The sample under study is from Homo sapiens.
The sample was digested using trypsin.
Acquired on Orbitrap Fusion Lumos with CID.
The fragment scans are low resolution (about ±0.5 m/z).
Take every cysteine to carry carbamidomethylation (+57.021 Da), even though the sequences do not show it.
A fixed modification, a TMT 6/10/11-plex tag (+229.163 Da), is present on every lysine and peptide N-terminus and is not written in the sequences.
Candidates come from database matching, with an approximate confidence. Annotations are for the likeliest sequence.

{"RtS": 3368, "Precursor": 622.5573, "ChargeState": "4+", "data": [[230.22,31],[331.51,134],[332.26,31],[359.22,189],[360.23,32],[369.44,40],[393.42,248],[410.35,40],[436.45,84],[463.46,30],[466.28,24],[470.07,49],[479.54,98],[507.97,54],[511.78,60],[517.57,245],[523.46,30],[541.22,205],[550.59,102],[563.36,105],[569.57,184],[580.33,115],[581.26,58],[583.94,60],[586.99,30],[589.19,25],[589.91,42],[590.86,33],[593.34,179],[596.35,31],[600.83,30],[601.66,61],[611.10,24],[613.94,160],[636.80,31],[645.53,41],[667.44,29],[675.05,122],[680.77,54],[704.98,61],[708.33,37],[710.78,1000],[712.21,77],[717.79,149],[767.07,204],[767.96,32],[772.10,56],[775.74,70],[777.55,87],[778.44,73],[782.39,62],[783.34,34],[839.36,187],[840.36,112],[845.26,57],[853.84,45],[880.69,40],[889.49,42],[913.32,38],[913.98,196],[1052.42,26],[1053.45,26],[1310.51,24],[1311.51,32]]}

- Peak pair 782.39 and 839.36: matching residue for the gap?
  A gap of 56.97 fits glycine (G), residue mass 57.02.

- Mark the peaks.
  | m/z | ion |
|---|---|
| 359.22 | b1 |
| 360.23 | b1 isotope |
| 466.28 | y3 |
| 479.54 | b9+++ |
| 517.57 | b10+++ |
| 550.59 | b11+++ |
| 563.36 | y4-NH3 or b12-H2O+++ |
| 569.57 | b12+++ |
| 580.33 | y4 |
| 581.26 | y4 isotope |
| 593.34 | b13+++ |
| 675.05 | b15+++ |
| 710.78 | y17+++ |
| 782.39 | y6 |
| 783.34 | y6 isotope |
| 839.36 | y7 |
| 840.36 | y7 isotope |
| 1052.42 | y9 |
| 1310.51 | y11 |

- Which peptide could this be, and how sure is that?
  EFRPFRDEENVGAMNQYR - 99%

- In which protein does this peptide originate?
  Serine/threonine-protein kinase RIO2 (RIOK2, Q9BVS4), residues 461 to 478.